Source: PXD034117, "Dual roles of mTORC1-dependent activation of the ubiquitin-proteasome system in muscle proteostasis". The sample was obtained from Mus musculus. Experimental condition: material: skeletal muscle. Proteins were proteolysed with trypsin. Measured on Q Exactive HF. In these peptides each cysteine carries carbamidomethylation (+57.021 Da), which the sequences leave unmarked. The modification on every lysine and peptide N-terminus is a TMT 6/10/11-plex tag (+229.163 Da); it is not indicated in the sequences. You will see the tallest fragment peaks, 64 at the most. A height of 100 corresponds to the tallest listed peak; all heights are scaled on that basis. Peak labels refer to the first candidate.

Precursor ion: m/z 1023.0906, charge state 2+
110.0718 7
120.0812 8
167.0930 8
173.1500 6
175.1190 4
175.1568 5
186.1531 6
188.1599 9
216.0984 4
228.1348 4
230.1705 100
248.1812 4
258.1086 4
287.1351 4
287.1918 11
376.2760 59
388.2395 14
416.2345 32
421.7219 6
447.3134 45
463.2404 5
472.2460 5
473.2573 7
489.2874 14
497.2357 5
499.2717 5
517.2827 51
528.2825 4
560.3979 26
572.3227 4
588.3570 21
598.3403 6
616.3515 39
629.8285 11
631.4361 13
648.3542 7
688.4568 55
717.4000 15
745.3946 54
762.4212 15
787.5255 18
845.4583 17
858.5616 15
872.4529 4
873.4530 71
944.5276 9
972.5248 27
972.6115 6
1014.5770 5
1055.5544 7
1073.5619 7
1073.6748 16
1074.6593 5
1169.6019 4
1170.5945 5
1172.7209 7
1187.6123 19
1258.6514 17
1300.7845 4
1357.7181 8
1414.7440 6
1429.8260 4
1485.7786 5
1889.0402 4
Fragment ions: 216.0984: TN internal | 228.1348: QV internal | 230.1705: whole tag | 258.1086: EQ internal | 287.1351: TNA internal | 287.1918: b1+ | 376.2760: y1+ | 388.2395: a2+ | 416.2345: b2+ | 447.3134: y2+ | 489.2874: a3+ | 499.2717: b3-H2O+ | 517.2827: b3+ | 560.3979: y3+ | 588.3570: a4+ | 598.3403: b4-H2O+ | 616.3515: b4+ | 631.4361: y4+ | 688.4568: y5+ | 717.4000: a5+ | 745.3946: b5+ | 787.5255: y6+ | 845.4583: a6+ | 858.5616: y7+ | 873.4530: b6+ | 944.5276: a7+ | 972.5248: b7+ | 972.6115: y8+ | 1014.5770: p-NH3++ | 1055.5544: b8-H2O+ | 1073.5619: b8+ | 1169.6019: b9-H2O+ | 1170.5945: b9-NH3+ | 1172.7209: y10+ | 1187.6123: b9+ | 1258.6514: b10+ | 1300.7845: y11+ | 1357.7181: b11+ | 1414.7440: b12+ | 1429.8260: y12+ | 1485.7786: b13+
First choice: GQ[+0.9840]TVEQVTNAVGALAK
Assignment confidence: firm
Competing matches: none found
Mods: deamidation on Q2; Calculated mass: 2044.1570 Da; Mass error: +4.7 ppm; Bonds covered: 15 of 15; Protein: Myosin-2 (Myh2, G3UW82); Residues: 417-432; Observed mass: 2044.167 Da; Stretches of unproven order: none